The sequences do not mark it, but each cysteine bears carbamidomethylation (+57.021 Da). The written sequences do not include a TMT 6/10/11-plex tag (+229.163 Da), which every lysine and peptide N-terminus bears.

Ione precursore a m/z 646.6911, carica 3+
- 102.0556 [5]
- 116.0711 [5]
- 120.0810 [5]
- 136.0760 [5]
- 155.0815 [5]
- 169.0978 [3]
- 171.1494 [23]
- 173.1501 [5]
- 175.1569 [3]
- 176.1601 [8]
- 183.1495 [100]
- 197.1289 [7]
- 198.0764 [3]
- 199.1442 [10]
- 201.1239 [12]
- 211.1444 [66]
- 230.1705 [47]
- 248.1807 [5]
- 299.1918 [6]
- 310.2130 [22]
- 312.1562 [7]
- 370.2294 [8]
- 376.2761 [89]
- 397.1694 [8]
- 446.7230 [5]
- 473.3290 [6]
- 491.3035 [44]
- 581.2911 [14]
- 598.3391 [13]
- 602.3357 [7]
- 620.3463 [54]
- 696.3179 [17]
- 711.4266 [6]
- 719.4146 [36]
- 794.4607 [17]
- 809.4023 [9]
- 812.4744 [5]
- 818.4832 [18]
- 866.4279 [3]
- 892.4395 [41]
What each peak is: 376.2761 y1 +K | 491.3035 y2 +D | 620.3463 y3 +E | 719.4146 y4 +V | 818.4832 y5 +V | 397.1694 b1 +S[+79.9663] | 581.2911 b3 +AI | 696.3179 b4 +D | 809.4023 b5 +L | 602.3357 y3-H2O | 370.2294 b2-H3PO4 | 598.3391 b4-H3PO4 | 711.4266 b5-H3PO4 | 812.4744 b6-H3PO4 | 892.4395 b6-H2O | 171.1494 VV-CO internal | 183.1495 PI-CO internal | 199.1442 VV internal | 211.1444 PI internal | 310.2130 PIV internal | 102.0556 imm E | 230.1705 cleaved tag
Peptide matches:
1. S[+79.9663]AIDLTPIVVEDK, 0.99
Mods: phosphorylation on S1; Calculated monoisotopic mass: 1937.0528 Da; Intensity explained: 86%; Backbone bonds with an ion: 9 of 12; Protein's organism: Homo sapiens; Neutral mass: 1937.051 Da

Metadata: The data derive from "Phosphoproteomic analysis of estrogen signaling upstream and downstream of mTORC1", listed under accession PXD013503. Sample from Homo sapiens. Conditions of this sample: strain: MCF-7; material: cells; mixed conditions: estrogen; estrogen plus rapamycin. The instrument was Q Exactive.